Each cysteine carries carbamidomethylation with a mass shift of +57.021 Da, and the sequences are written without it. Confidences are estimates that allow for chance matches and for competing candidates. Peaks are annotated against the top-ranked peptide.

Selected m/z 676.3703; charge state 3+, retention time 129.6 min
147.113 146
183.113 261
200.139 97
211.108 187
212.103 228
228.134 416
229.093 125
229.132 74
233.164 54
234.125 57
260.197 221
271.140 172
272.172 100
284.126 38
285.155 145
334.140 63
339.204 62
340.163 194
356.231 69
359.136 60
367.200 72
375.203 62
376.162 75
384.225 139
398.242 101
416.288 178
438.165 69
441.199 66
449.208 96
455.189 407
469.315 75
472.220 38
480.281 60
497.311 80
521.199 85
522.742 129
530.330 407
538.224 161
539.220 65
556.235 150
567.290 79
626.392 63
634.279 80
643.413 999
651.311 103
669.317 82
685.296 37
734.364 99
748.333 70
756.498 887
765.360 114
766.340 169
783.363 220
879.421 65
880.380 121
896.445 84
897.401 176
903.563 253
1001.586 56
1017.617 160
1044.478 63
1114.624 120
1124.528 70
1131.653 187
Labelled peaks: y1 +K at 147.113, y2 +I at 260.197, y4 +GV at 416.288, y5 +N at 530.330, y6 +L at 643.413, y7 +L at 756.498, y8 +F at 903.563, y9 +N at 1017.617, y10 +N at 1131.653, b2 +LN at 228.134, b5 +PNQ at 567.290, b7 +DT at 783.363, b8 +I at 896.445, b10 +NN at 1124.528, y6-NH3 at 626.392, y10-NH3 at 1114.624, b2-NH3 at 211.108, b7-H2O at 765.360, b7-NH3 at 766.340, b8-NH3 at 879.421, a2 at 200.139, int. NP at 212.103, int. NN at 229.093, int. NGV at 271.140, int. LNG at 285.155, int. PNQ at 340.163, int. NFL at 375.203, int. NNF at 376.162, int. LNGV at 384.225, int. LLNG at 398.242, int. PNQD at 455.189, int. PNQDT at 556.235, int. PNQDTI at 669.317
Likeliest peptide: LNPNQDTINNFLLNGVIK
How sure: 99%
PTMs: none | Matched intensity: 73% | Backbone bonds with an ion: 12 of 17 | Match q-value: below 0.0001 | From protein: Uncharacterized protein (B9G79_12825, A0A1Z3NAB2) | Position in protein: 91-108 | Neutral mass: 2026.089 Da | Order not fixed by the main ion series: L1-N2, P3-Q5, D6-T7, G15-V16

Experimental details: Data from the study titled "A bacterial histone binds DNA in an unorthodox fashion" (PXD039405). Whole cell extracts or sucrose-gradient fractions digested with LysC/trypsin (iST PreOmics kit); nano-LC C18 with DMSO/formic acid gradients; data-dependent positive mode on Q Exactive (HCD) or LTQ Orbitrap Velos (CID); MaxQuant label-free quantification. Recorded for this sample: organism: Bdellovibrio bacteriovorus; material: cells; extract: whole cell extract; method: Q Exactive, HCD, 120 min gradient. Protease for the digest: trypsin. Spectra were acquired by HCD fragmentation.